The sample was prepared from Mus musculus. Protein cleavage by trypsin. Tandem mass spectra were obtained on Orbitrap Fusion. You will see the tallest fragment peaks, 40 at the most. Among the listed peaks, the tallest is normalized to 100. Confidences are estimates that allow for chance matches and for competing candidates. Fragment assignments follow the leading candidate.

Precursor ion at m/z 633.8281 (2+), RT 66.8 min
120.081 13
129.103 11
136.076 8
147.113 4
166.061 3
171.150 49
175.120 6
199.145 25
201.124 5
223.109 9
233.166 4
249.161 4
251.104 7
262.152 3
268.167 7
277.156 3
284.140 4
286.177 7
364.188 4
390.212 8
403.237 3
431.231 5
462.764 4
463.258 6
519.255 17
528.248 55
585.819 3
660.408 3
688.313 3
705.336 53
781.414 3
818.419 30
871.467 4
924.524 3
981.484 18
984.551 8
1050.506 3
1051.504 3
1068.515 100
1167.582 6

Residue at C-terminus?
It is arginine (R).

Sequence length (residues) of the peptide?
It contains 10 residues.

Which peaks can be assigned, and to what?
175.120: y1; 262.152: y2; 390.212: y3; 519.255: y4; 705.336: y5; 818.419: y6; 981.484: y7; 1068.515: y8; 1167.582: y9; 199.145: b2; 286.177: b3; 688.313: y5-NH3; 1050.506: y8-H2O; 268.167: b3-H2O; 431.231: b4-H2O; 171.150: a2; 223.109: internal-SY-CO; 249.161: internal-YL-CO; 251.104: internal-SY; 277.156: internal-YL; 364.188: internal-SYL; 463.258: internal-VSYL; 136.076: imm(Y); 1051.504: y8-H2O 13C

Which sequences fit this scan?
VVSYLWEQSR - near certain

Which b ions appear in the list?
b2 and b3.